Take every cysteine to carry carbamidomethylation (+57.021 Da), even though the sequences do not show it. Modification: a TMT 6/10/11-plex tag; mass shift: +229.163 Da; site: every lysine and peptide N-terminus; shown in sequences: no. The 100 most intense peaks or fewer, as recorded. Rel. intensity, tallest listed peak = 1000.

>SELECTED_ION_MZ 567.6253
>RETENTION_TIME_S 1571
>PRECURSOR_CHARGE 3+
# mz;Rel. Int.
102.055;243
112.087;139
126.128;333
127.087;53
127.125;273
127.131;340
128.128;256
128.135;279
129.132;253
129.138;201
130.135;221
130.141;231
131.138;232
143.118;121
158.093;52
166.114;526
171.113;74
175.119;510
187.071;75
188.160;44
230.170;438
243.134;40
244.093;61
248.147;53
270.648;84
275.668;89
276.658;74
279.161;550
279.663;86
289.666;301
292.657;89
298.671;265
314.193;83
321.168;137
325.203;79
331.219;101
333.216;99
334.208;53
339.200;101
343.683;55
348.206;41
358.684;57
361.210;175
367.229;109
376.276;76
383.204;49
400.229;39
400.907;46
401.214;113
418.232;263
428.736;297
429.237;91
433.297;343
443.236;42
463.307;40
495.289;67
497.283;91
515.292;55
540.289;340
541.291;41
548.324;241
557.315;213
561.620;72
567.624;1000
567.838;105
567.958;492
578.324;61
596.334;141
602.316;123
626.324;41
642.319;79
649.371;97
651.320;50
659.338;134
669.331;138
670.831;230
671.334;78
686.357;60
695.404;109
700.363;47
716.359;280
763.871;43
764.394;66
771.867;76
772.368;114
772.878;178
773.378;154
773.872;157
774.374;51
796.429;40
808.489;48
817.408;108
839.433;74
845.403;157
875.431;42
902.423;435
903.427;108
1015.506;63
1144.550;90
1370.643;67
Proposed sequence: MGPSGGEGIEPERR
Conf.: 99%
Modified residues: only the fixed ones; Elemental formula: C67[13C]4H118N21[15N]O24S; Calculated mass: 1699.8515 Da; Precursor error: +1.5 ppm; Bonds covered: 11 of 13; Species: Rattus norvegicus; Measured neutral mass: 1699.854 Da; Residues the ladder does not order: P3-S4, P11-E12
Ions assigned: 102.055 = imm(E); 112.087 = imm(R-NH3); 126.128 = reporter ion; 127.125 = reporter ion; 127.131 = reporter ion; 128.128 = reporter ion; 128.135 = reporter ion; 129.132 = reporter ion; 129.138 = reporter ion; 130.135 = reporter ion; 130.141 = reporter ion; 131.138 = reporter ion; 143.118 = internal-GI-CO; 158.093 = y1-NH3; 166.114 = y2++; 171.113 = internal-GI; 175.119 = y1; 187.071 = internal-GE; 230.170 = cleaved tag; 243.134 = internal-IE; 244.093 = internal-GGE; 270.648 = y4-NH3++; 279.161 = y4++; 279.663 = y4++ M+1; 314.193 = y2-NH3; 331.219 = y2; 333.216 = a1; 343.683 = y5++; 361.210 = b1; 383.204 = internal-PER; 400.229 = y6++; 418.232 = b2; 428.736 = y7++; 429.237 = y7++ M+1; 443.236 = y3-NH3; 540.289 = y4-NH3; 541.291 = y4-NH3 M+1; 557.315 = y4; 561.620 = parent-H2O+++; 567.624 = parent+++; 567.958 = parent+++ M+1; 602.316 = b4; 642.319 = y12++; 659.338 = b5; 669.331 = y5-NH3; 670.831 = y13++; 671.334 = y13++ M+1; 686.357 = y5; 716.359 = b6; 763.871 = b13++; 817.408 = a7; 839.433 = y7-NH3; 845.403 = b7; 902.423 = b8; 903.427 = b8 M+1; 1015.506 = b9; 1144.550 = b10; 1370.643 = b12

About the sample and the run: The biological source of the sample is Rattus norvegicus. Peptides were generated by digestion with trypsin. Measured on Q Exactive (HCD).